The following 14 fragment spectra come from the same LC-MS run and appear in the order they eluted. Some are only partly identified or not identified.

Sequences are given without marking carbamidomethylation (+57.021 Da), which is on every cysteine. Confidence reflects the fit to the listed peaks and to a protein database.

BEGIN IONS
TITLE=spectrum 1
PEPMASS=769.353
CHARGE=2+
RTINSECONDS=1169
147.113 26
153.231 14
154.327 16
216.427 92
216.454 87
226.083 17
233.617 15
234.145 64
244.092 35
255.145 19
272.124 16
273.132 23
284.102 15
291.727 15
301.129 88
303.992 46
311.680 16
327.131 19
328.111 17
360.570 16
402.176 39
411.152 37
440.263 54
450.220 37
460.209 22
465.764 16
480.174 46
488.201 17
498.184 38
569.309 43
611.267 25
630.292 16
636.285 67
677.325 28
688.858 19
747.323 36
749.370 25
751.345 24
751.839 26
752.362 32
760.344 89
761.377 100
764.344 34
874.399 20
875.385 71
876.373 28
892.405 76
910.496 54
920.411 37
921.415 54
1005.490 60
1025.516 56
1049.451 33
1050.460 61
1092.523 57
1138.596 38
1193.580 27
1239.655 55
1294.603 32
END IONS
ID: QDTTSIQQGETDSK (confidence 0.99)
Calculated mass: 1536.6904 Da
Peak annotations:
* 147.113 = y1
* 234.145 = y2
* 450.220 = y4
* 636.285 = y6
* 764.344 = y7
* 892.405 = y8
* 1005.490 = y9
* 1092.523 = y10
* 1193.580 = y11
* 1294.603 = y12
* 244.092 = b2
* 747.323 = y7-NH3
* 874.399 = y8-H2O
* 875.385 = y8-NH3
* 226.083 = b2-H2O
* 327.131 = b3-H2O
* 328.111 = b3-NH3
* 760.344 = precursor-H2O(2+)
Likely also present: SEDGVEGDAGETQSR, charge 2, m/z 768.83; its peaks: b5 488.201, y6 677.325, y9 920.411, y10 1049.451

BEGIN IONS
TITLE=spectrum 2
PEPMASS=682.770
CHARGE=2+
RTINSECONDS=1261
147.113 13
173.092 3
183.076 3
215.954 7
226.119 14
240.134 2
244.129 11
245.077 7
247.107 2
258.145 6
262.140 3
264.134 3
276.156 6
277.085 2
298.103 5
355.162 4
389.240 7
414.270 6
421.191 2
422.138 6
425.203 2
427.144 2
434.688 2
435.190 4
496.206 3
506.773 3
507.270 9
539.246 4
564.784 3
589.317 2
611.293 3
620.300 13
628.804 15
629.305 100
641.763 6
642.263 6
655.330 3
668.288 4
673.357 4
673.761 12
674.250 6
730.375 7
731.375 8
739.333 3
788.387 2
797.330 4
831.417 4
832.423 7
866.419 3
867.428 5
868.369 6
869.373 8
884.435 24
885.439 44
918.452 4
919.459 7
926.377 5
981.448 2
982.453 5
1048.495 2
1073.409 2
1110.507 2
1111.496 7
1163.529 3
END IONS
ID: QYM(+15.99)EEENYDK (confidence 0.99)
Calculated mass: 1363.5238 Da
Peak annotations:
* 147.113 = y1
* 262.140 = y2
* 425.203 = y3
* 539.246 = y4
* 668.288 = y5
* 797.330 = y6
* 926.377 = y7
* 1073.409 = y8
* 244.129 = y2-H2O
* 422.138 = b3-NH3
* 264.134 = a2
* 673.761 = precursor-H2O(2+)
* 674.250 = precursor-NH3(2+)

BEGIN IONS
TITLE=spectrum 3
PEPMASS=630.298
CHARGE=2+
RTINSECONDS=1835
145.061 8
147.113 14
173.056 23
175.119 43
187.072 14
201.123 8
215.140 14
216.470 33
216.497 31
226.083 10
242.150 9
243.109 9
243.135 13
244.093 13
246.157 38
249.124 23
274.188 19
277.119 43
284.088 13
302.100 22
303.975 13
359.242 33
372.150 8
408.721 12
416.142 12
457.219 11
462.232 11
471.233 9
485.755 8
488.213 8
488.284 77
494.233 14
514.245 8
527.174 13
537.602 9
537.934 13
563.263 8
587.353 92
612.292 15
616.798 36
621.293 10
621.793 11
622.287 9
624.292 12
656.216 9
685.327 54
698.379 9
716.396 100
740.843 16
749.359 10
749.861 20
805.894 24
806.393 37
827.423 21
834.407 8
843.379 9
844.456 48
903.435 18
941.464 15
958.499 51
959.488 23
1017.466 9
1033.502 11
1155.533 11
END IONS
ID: DGENQEVEIAR (confidence 0.99)
Calculated mass: 1258.5790 Da
Peak annotations:
* 175.119 = y1
* 246.157 = y2
* 359.242 = y3
* 488.284 = y4
* 587.353 = y5
* 716.396 = y6
* 844.456 = y7
* 958.499 = y8
* 173.056 = b2
* 302.100 = b3
* 416.142 = b4
* 698.379 = y6-H2O
* 827.423 = y7-NH3
* 941.464 = y8-NH3
* 284.088 = b3-H2O
* 527.174 = b5-NH3
* 656.216 = b6-NH3
* 145.061 = a2
* 621.293 = precursor-H2O(2+)
* 187.072 = int(GE)
* 215.140 = int(EI-CO)
* 226.083 = int(EN-H2O)
* 243.109 = int(NQ)
* 243.135 = int(EI)
* 244.093 = int(EN)
* 372.150 = int(ENQ)
* 621.793 = precursor-H2O(2+) iso1

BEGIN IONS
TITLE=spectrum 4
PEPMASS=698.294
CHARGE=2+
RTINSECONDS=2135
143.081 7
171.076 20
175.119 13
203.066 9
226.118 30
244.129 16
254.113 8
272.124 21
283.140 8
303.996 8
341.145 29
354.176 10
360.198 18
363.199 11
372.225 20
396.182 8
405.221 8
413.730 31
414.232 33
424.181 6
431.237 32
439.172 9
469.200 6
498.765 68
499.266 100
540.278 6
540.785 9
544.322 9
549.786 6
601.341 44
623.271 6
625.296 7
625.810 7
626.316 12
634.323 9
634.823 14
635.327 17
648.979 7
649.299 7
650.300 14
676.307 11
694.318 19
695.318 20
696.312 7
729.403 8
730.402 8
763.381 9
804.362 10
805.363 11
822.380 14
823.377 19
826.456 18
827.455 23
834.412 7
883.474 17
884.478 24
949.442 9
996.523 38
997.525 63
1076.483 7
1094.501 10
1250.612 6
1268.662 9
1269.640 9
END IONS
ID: SDEDDALMM(+15.99)PQK (confidence 0.55) or SDEDDALM(+15.99)MPQK (confidence 0.35)
The doubt is over which residue is modified.
Peak annotations for the leading candidate:
* 372.225 = y3
* 650.300 = y5
* 763.381 = y6
* 834.412 = y7
* 949.442 = y8
* 203.066 = b2

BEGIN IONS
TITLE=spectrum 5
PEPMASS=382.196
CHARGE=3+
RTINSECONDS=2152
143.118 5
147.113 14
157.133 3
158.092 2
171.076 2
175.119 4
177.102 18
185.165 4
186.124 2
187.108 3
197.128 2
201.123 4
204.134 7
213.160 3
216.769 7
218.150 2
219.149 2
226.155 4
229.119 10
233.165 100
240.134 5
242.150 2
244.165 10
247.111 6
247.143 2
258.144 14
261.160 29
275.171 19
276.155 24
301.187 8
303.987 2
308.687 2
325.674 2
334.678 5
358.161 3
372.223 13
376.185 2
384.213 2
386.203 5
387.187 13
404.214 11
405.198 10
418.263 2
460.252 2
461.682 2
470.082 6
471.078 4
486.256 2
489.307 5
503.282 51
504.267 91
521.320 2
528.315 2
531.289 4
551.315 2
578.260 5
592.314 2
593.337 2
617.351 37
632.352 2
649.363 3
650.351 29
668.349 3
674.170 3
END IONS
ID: YDVVHAVGER (confidence 0.90)
Calculated mass: 1143.5673 Da
Peak annotations:
* 175.119 = y1
* 460.252 = y4
* 531.289 = y5
* 668.349 = y6
* 334.678 = y6(2+)
* 384.213 = y7(2+)
* 158.092 = y1-NH3
* 325.674 = y6-H2O(2+)

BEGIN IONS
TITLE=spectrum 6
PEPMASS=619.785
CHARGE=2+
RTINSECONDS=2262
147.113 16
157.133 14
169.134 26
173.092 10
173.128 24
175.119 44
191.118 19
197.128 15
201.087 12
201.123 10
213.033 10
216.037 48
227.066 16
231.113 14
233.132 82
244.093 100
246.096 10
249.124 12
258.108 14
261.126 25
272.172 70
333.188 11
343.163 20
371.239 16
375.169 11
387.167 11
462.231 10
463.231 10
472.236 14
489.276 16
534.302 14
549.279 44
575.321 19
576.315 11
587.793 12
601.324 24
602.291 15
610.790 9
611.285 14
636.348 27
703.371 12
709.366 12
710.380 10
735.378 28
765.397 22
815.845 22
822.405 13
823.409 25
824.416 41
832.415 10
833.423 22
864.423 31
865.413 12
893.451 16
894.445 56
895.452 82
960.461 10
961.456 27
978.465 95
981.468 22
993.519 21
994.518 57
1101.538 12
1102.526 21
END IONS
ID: AGESEEFSNIR (confidence 0.90)
Calculated mass: 1237.5575 Da
Peak annotations:
* 175.119 = y1
* 489.276 = y4
* 636.348 = y5
* 765.397 = y6
* 894.445 = y7
* 981.468 = y8
* 258.108 = b3
* 610.790 = precursor-H2O(2+)

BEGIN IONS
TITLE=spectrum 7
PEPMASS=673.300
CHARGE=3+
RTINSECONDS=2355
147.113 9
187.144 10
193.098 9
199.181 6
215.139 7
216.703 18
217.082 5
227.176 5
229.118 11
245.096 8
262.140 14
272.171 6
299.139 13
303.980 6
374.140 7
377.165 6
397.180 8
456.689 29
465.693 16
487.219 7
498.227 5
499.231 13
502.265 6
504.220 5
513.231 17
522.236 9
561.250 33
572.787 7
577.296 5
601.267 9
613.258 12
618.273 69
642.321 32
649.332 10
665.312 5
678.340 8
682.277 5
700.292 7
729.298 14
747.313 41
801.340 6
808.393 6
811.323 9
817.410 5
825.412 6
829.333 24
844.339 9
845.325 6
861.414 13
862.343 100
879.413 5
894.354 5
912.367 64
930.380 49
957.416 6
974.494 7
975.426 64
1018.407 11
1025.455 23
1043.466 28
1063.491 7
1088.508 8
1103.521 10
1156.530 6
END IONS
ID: TSHATDSETLLDEGPSDDK (confidence 0.99)
Calculated mass: 2016.8760 Da
Peak annotations:
* 147.113 = y1
* 262.140 = y2
* 377.165 = y3
* 561.250 = y5
* 618.273 = y6
* 747.313 = y7
* 862.343 = y8
* 975.426 = y9
* 1088.508 = y10
* 397.180 = b4
* 498.227 = b5
* 613.258 = b6
* 700.292 = b7
* 829.333 = b8
* 930.380 = b9
* 465.693 = b9(2+)
* 1043.466 = b10
* 522.236 = b10(2+)
* 729.298 = y7-H2O
* 844.339 = y8-H2O
* 957.416 = y9-H2O
* 682.277 = b7-H2O
* 811.323 = b8-H2O
* 912.367 = b9-H2O
* 456.689 = b9-H2O(2+)
* 1025.455 = b10-H2O
* 513.231 = b10-H2O(2+)
* 801.340 = a8
* 187.144 = int(TL-CO)
* 199.181 = int(LL-CO)
* 215.139 = int(TL)
* 217.082 = int(TD)
* 227.176 = int(LL)
* 229.118 = int(LD)

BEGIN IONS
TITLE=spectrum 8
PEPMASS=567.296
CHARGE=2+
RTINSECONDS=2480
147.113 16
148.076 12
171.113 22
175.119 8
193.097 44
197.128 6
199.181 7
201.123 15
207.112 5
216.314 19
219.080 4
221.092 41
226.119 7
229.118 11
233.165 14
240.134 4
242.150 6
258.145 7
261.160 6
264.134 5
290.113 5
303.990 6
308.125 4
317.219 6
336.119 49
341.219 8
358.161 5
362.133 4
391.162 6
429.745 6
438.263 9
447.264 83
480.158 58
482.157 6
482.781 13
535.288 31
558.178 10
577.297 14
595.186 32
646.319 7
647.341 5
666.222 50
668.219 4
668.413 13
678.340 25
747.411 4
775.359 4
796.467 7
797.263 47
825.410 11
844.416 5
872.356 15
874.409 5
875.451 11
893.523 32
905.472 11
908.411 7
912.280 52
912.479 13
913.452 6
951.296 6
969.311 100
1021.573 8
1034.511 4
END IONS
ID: VEELQPGFSK (confidence 0.90)
Calculated mass: 1132.5764 Da
Peak annotations:
* 147.113 = y1
* 535.288 = y5
* 905.472 = y8
* 1034.511 = y9
* 229.118 = b2
* 358.161 = b3
* 646.319 = y6-NH3
* 678.340 = b6-H2O
* 201.123 = a2

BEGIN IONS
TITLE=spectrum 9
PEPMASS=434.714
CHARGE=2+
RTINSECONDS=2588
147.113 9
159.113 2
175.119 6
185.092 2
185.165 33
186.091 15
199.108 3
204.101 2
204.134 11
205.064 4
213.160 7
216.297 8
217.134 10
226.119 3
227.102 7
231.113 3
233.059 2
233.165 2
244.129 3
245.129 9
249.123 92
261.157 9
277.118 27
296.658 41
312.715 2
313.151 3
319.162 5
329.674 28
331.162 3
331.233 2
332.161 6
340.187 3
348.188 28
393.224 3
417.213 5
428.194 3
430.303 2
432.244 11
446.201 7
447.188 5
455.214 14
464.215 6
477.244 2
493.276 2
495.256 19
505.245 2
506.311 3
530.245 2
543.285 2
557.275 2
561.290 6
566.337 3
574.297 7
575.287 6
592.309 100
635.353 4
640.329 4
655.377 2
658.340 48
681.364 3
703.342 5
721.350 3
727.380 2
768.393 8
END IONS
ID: FEPFSNK (confidence 0.99)
Calculated mass: 867.4127 Da
Peak annotations:
* 147.113 = y1
* 261.157 = y2
* 348.188 = y3
* 495.256 = y4
* 592.309 = y5
* 296.658 = y5(2+)
* 721.350 = y6
* 277.118 = b2
* 244.129 = y2-NH3
* 331.162 = y3-NH3
* 477.244 = y4-H2O
* 574.297 = y5-H2O
* 575.287 = y5-NH3
* 703.342 = y6-H2O
* 249.123 = a2
* 199.108 = int(EP-CO)
* 217.134 = int(PF-CO)
* 227.102 = int(EP)
* 245.129 = int(PF)
* 332.161 = int(PFS)
* 446.201 = int(PFSN)

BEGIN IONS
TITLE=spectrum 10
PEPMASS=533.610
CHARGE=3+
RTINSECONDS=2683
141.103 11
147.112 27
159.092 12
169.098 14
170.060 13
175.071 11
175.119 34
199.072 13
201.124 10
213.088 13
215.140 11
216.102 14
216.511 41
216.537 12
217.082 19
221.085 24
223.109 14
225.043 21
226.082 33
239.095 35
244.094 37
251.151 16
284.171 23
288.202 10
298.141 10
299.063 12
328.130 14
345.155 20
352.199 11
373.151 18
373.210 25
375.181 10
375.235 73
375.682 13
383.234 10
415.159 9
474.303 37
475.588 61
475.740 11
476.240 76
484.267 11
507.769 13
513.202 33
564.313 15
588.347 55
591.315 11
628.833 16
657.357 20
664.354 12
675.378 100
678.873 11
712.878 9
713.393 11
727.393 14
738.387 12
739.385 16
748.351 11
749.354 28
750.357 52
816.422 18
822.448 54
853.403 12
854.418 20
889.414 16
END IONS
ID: SSPAELSSSSQHLLR (confidence 0.90)
Calculated mass: 1597.8060 Da
Peak annotations:
* 175.119 = y1
* 288.202 = y2
* 507.769 = y9(2+)
* 564.313 = y10(2+)
* 628.833 = y11(2+)
* 664.354 = y12(2+)
* 712.878 = y13(2+)
* 475.588 = y13(3+)
* 175.071 = b2

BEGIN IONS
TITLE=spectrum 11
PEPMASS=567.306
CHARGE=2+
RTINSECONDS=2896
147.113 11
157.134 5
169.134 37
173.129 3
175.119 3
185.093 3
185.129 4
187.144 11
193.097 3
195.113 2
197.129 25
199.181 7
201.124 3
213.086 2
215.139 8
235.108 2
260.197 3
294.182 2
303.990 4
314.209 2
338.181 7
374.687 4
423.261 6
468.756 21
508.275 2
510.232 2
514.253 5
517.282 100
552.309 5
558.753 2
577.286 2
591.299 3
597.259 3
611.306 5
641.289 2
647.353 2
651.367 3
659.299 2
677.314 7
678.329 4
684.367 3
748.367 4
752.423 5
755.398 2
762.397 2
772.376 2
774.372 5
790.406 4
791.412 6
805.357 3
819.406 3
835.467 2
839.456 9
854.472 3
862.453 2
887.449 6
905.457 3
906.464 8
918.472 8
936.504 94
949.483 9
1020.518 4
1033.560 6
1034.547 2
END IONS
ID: LASASLLDTDK (confidence 0.90)
Calculated mass: 1132.5976 Da
Peak annotations:
* 147.113 = y1
* 591.299 = y5
* 791.412 = y7
* 862.453 = y8
* 949.483 = y9
* 1020.518 = y10
* 185.129 = b2
* 854.472 = b9-H2O
* 157.134 = a2
Likely also present: VPPSTVEYLK, charge 2, m/z 566.82; its peaks: b2 197.129, y2 260.197, b3 294.182, y3 423.261, y5 651.367, y6 752.423, y7 839.456, y8 936.504, y9 1033.560

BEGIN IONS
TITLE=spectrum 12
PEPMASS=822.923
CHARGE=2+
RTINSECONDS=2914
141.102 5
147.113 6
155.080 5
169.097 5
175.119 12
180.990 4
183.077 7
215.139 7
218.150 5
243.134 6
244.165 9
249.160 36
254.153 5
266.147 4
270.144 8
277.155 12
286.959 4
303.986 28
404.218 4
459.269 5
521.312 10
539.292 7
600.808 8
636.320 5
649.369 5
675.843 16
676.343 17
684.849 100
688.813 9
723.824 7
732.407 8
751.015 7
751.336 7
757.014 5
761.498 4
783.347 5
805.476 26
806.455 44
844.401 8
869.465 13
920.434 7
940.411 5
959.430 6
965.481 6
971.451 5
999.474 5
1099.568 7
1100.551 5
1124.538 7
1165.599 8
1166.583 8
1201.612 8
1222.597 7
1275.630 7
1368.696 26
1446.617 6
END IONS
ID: YIPATTEHTVQWAK (confidence 0.99)
Calculated mass: 1643.8308 Da
Peak annotations:
* 147.113 = y1
* 218.150 = y2
* 732.407 = y6
* 869.465 = y7
* 600.808 = y10(2+)
* 636.320 = y11(2+)
* 1368.696 = y12
* 684.849 = y12(2+)
* 277.155 = b2
* 675.843 = y12-H2O(2+)
* 676.343 = y12-NH3(2+)
* 249.160 = a2
* 141.102 = int(PA-CO)
* 169.097 = int(PA)
* 270.144 = int(PAT)

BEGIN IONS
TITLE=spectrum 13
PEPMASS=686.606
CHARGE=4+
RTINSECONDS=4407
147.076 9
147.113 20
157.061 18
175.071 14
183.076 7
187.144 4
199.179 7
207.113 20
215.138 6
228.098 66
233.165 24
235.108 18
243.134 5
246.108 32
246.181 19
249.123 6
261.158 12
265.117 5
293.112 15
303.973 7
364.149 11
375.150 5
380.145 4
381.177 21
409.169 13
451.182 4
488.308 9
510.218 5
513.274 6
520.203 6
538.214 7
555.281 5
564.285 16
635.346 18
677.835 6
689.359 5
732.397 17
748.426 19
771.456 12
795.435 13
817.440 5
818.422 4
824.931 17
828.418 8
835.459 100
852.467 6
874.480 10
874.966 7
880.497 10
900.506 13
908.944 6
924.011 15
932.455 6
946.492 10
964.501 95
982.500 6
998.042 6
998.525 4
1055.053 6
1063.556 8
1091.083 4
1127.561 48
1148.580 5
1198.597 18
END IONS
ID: IFTSDADFSGITNDHKLAVSQVIHK (confidence 0.90)
Calculated mass: 2742.3977 Da
Peak annotations:
* 147.113 = y1
* 795.435 = y14(2+)
* 880.497 = y16(2+)
* 924.011 = y17(2+)
* 1055.053 = y19(2+)
* 828.418 = y23(3+)
* 261.158 = b2
* 233.165 = a2
Likely also present: SSAYESLM(+15.99)EIVK, charge 2, m/z 686.84; its peaks: b2 175.071, b3 246.108, y2 246.181, b4 409.169, y4 488.308, b5 538.214, y6 748.426, y7 835.459, y8 964.501, y9 1127.561, y10 1198.597

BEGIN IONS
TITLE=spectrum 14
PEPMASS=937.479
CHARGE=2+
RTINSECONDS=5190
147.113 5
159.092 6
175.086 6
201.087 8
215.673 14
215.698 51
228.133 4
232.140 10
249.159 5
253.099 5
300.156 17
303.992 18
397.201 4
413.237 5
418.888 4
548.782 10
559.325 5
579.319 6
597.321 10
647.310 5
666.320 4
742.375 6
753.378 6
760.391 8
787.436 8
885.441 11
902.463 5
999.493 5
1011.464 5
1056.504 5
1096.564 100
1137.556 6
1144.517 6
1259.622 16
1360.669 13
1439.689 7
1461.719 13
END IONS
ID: EAVITTYPPDLDVIDGR (confidence 0.99)
Calculated mass: 1872.9469 Da
Peak annotations:
* 232.140 = y2
* 559.325 = y5
* 787.436 = y7
* 902.463 = y8
* 999.493 = y9
* 1096.564 = y10
* 548.782 = y10(2+)
* 1259.622 = y11
* 1360.669 = y12
* 1461.719 = y13
* 201.087 = b2
* 300.156 = b3
* 413.237 = b4
* 885.441 = y8-NH3
* 597.321 = b6-H2O
* 760.391 = b7-H2O

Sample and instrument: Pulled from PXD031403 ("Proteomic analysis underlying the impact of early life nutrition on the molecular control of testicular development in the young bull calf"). Biological source: Bos taurus. Sample details: material: testes parenchyma. Proteolysis: trypsin. Instrument: Q Exactive; fragmentation: HCD.